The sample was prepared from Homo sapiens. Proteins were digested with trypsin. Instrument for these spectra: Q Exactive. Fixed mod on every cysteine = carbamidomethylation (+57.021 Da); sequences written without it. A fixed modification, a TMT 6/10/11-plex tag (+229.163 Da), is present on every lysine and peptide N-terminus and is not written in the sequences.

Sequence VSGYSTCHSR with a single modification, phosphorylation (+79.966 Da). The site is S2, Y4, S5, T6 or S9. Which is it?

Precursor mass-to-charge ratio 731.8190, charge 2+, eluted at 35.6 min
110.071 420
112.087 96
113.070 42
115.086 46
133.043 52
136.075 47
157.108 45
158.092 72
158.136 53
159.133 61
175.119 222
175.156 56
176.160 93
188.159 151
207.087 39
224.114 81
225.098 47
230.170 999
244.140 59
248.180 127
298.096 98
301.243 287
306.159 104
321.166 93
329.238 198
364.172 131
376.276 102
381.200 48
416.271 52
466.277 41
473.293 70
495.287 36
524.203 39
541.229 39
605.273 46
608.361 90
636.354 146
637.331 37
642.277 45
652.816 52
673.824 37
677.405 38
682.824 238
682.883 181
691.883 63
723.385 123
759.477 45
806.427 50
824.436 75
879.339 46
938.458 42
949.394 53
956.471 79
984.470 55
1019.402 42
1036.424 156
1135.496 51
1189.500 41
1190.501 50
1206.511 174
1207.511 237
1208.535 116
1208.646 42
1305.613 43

The fragment evidence, b6 at 824.436 and b7 at 984.470, agrees with S9 but not with T6. Evidence: b5 at 723.385, b6 at 824.436 and b7 at 984.470. Fits S9. Does not fit S5. On the basis of b4 at 636.354, b5 at 723.385 and b6 at 824.436, the site that fits is S9, not Y4. VSGYSTCHS[+79.9663]R, with S9 as the site.

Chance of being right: 99%
Peak labels:
H immonium	110.071
R-NH3 immonium	112.087
C(cam) immonium	133.043
Y immonium	136.075
y1-H2O	157.108
y1-NH3	158.092
y1	175.119
whole tag	230.170
y2-H3PO4	244.140
a1	301.243
b1	329.238
y3-H3PO4	381.200
b2	416.271
b3	473.293
y4-H3PO4	541.229
a4	608.361
b4	636.354
y5-H3PO4	642.277
prec-H3PO4 2+	682.824
b5	723.385
b6-H2O	806.427
b6	824.436
y8-H3PO4	949.394
a7	956.471
b7	984.470
y9-H3PO4	1036.424